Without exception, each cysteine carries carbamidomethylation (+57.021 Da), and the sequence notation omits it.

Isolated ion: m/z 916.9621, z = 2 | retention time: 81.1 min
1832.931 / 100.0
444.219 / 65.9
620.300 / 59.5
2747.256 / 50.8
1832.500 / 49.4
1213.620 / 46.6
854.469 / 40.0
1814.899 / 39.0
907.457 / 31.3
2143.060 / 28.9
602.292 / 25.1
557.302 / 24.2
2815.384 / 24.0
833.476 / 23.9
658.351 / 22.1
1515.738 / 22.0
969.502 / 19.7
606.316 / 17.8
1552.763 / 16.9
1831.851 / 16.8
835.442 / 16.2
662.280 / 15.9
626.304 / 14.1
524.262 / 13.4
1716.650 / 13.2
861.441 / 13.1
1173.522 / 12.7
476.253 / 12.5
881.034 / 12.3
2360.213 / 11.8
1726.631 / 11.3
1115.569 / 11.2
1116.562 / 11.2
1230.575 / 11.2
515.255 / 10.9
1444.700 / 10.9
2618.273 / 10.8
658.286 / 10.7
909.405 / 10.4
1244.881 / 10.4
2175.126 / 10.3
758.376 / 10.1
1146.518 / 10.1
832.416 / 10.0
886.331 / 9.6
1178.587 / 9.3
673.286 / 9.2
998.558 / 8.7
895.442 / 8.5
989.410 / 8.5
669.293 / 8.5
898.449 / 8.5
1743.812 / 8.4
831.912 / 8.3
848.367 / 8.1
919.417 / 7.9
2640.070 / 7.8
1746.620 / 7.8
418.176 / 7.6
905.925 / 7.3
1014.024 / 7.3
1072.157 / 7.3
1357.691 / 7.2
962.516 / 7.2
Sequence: GIFASGSPFDPVTLPDGR (confidence 0.99)
Chemical formula: C83H125N21O26; Calculated monoisotopic mass: 1831.9105 Da; Error: -0.4 ppm; Cleavages seen: 11 of 17; Neutral mass: 1831.910 Da
Interpreted peaks: {"444.22": "y4", "557.30": "y5", "658.35": "y6", "854.47": "y8", "969.50": "y9", "1116.56": "y10", "1213.62": "y11", "1357.69": "y13", "1444.70": "y14", "1515.74": "y15", "758.38": "y15(2+)", "831.91": "y16(2+)", "476.25": "b5", "620.30": "b7", "515.26": "b6-H2O", "602.29": "b7-H2O", "832.42": "y16(2+) isotope"}

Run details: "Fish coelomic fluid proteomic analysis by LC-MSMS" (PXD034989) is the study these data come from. Proteolysis was carried out with trypsin. Instrument | timsTOF Pro.